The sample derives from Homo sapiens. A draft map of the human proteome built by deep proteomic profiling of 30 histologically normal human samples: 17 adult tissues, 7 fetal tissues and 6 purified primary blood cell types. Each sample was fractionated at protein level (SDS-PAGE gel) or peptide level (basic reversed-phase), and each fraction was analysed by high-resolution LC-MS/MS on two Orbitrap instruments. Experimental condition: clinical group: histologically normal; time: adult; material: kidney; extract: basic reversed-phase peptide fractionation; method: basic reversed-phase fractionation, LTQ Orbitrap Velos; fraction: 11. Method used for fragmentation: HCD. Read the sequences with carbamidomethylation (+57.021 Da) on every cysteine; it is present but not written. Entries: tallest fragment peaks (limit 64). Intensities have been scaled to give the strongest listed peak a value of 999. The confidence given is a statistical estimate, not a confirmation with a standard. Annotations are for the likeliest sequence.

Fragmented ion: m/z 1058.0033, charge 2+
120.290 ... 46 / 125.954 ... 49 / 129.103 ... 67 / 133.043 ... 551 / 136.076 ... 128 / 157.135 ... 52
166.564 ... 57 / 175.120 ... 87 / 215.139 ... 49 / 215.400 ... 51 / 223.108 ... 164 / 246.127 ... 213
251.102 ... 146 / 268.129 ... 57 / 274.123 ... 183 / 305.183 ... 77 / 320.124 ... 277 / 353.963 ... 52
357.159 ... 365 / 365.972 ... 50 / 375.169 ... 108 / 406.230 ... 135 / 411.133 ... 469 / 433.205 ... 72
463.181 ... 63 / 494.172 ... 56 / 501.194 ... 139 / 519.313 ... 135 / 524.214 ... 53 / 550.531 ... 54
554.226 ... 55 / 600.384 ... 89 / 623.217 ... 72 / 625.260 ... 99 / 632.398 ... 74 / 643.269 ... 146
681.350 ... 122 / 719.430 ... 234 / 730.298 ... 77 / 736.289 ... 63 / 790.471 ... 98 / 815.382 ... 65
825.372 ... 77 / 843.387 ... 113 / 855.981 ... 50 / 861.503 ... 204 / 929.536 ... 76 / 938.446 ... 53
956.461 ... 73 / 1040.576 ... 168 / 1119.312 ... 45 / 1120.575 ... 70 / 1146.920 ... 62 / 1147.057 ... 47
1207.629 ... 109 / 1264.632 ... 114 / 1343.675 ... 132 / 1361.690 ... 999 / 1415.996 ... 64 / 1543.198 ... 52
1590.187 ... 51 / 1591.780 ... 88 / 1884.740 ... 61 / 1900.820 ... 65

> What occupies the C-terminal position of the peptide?
That is lysine (K).

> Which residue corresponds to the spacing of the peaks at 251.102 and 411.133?
The two peaks differ by 160.031; this matches cysteine (C) with carbamidomethylation, residue mass 160.031.

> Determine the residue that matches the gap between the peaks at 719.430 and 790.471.
Measured gap 71.041 versus residue mass 71.037: a match to alanine (A).

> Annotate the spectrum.
  305.183 y3
  406.230 y4
  519.313 y5
  632.398 y6
  719.430 y7
  790.471 y8
  861.503 y9
  1120.575 y12
  1264.632 y14
  1361.690 y15
  681.350 y15++
  1591.780 y17
  251.102 b2
  411.133 b3
  524.214 b4
  625.260 b5
  129.103 y1-H2O
  1343.675 y15-H2O
  736.289 b6-H2O
  223.108 a2
  215.139 int(LT)
  246.127 int(CL-CO)
  274.123 int(CL)
  357.159 int(CLT-H2O)
  375.169 int(CLT)
  501.194 int(PGSGSD)
  133.043 C(cam) immonium
  136.076 Y immonium

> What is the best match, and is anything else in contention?
SYCLTEPGSGSDAASLLTSAK (prob. 0.99)

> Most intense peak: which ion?
The signal at m/z 1361.690 corresponds to y15, namely the last 15 residues (PGSGSDAASLLTSAK), charge 1+.

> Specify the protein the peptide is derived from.
Isobutyryl-CoA dehydrogenase, mitochondrial (ACAD8, Q9UKU7), residues 157 to 177.

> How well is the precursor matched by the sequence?
Using the theoretical m/z of 1057.9992, one obtains an error of +3.9 ppm.

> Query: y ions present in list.
y3, y4, y5, y6, y7, y8, y9, y12, y14, y15 and y17.